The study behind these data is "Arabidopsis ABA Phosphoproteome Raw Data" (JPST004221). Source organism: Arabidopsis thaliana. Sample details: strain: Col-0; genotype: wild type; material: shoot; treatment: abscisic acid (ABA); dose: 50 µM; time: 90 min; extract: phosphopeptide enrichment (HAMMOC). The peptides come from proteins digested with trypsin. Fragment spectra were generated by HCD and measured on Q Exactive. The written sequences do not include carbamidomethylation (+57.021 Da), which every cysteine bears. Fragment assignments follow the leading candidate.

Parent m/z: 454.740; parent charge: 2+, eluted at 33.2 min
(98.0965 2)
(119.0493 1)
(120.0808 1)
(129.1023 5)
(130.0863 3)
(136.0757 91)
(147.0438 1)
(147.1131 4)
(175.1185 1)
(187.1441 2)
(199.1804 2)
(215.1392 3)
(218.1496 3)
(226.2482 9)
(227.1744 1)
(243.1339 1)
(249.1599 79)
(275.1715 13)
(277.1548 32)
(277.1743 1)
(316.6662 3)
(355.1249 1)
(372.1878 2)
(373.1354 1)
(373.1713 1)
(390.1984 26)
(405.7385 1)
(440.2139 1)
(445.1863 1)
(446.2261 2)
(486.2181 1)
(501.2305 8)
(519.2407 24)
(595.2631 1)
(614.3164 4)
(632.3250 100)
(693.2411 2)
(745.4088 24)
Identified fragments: 147.1131 -> y(1), 218.1496 -> y(2), 275.1715 -> y(3), 390.1984 -> y(4), 519.2407 -> y(5), 632.3250 -> y(6), 316.6662 -> y(6)^2, 745.4088 -> y(7), 277.1548 -> b(2), 129.1023 -> y(1)-H2O, 130.0863 -> y(1)-NH3, 372.1878 -> y(4)-H2O, 373.1713 -> y(4)-NH3, 501.2305 -> y(5)-H2O, 614.3164 -> y(6)-H2O, 249.1599 -> a(2), 446.2261 -> precursor-NH3^2, 199.1804 -> internal LI-CO, 215.1392 -> internal IE-CO, 227.1744 -> internal LI, 243.1339 -> internal IE, 373.1354 -> internal EN(deam)GA, 136.0757 -> imm. Y
Interpretation: YLIEN(deam)GAK (confident)
Modified residues: deamidation on N5 | Molecular formula: C41H65N9O14 | Intensity explained: 94% | Bond coverage: 7 of 7 | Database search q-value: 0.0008 | Measured neutral mass: 907.465 Da